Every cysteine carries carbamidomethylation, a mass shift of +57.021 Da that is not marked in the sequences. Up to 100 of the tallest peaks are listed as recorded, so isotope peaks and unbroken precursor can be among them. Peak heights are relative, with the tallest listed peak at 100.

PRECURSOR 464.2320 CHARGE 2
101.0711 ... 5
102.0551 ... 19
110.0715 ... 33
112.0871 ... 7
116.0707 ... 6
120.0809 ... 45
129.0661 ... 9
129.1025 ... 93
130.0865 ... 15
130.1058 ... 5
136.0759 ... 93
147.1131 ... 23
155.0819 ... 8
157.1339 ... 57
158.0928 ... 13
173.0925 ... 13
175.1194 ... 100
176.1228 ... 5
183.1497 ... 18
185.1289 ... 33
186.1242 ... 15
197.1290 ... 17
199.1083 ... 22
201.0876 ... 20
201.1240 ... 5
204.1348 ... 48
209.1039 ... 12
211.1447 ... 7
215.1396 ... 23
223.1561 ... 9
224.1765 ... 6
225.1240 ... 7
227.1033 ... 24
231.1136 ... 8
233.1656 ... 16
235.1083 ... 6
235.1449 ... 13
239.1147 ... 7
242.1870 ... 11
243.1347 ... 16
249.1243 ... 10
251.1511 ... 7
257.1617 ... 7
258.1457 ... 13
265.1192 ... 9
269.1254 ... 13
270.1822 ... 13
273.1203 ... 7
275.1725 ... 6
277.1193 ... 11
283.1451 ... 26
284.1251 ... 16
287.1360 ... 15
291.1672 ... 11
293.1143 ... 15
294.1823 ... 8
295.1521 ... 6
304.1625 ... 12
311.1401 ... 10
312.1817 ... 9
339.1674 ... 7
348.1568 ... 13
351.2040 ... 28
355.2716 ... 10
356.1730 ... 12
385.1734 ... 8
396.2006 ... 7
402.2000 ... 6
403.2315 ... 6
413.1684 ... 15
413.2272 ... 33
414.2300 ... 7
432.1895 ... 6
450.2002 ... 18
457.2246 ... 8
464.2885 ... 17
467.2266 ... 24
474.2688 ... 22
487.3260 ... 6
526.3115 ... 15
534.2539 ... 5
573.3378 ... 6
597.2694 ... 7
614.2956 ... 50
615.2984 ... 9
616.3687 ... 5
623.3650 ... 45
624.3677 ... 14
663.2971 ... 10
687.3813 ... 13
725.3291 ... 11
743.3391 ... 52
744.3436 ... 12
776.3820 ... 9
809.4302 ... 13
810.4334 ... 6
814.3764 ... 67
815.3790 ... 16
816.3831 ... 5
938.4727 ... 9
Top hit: IAEFYER (confident)
Mods: none | Error: -0.4 ppm | Share of listed intensity explained: 39% | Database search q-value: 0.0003 | Species: Fusobacterium nucleatum | Neutral mass: 926.449 Da
Matched peaks:
175.12	y1+
304.16	y2+
467.23	y3+
614.30	y4+
743.34	y5+
814.38	y6+
185.13	b2+
158.09	y1-NH3+
287.14	y2-NH3+
450.20	y3-NH3+
597.27	y4-NH3+
725.33	y5-H2O+
157.13	a2+
348.16	int. AEF
102.06	immonium E
112.09	immonium R-NH3
120.08	immonium F
136.08	immonium Y
176.12	y1+ isotope
615.30	y4+ isotope
744.34	y5+ isotope
815.38	y6+ isotope
816.38	y6+ 2nd isotope
Probably co-isolated: VYFAHIEDQSGK (3+, m/z 465.23): y1+ 147.11, y2+ 204.13, y3+ 291.17, y5+ 534.25, y6+ 663.30, y7+ 776.38

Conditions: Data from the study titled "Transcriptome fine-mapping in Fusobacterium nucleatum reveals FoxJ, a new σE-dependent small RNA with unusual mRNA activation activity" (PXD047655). This one is from Fusobacterium nucleatum subsp. nucleatum ATCC 23726. Sample conditions: strain: ATCC 23726; material: cells; genome: NZ_CP028109.1. Peptides were produced with trypsin as the protease. Instrument and fragmentation method: Orbitrap Fusion, HCD.